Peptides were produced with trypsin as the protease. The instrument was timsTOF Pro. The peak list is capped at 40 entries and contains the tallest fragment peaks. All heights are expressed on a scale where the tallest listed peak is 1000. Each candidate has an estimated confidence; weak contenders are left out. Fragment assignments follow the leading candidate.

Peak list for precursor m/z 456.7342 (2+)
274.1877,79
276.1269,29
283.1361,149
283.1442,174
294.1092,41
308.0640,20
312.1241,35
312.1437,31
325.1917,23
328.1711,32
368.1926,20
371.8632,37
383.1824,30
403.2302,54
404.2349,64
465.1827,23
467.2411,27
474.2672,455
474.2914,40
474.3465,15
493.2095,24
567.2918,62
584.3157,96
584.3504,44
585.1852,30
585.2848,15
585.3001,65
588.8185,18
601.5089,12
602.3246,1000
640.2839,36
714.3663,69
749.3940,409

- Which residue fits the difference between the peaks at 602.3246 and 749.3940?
  That is a gap of 147.0694, so it matches phenylalanine (F) (residue mass 147.0684).

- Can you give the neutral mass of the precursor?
  911.454 Da, from (m/z − 1.00728) × 2.

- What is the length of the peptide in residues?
  Length: 7 residues.

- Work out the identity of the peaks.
  y2 +VR	274.1877
y3 +E	403.2302
y4 +A	474.2672
y5 +Q	602.3246
y6 +F	749.3940
y5-H2O	584.3157
y5-NH3	585.3001
b4-NH3	493.2095
a2	283.1442

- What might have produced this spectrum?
  YFQAEVR, probability 0.99

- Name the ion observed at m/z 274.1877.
  What appears at m/z 274.1877 is y2, namely the last 2 residues (VR), charge 1+.

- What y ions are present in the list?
  y2, y3, y4, y5 and y6.

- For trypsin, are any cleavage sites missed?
  Missed cleavages: none.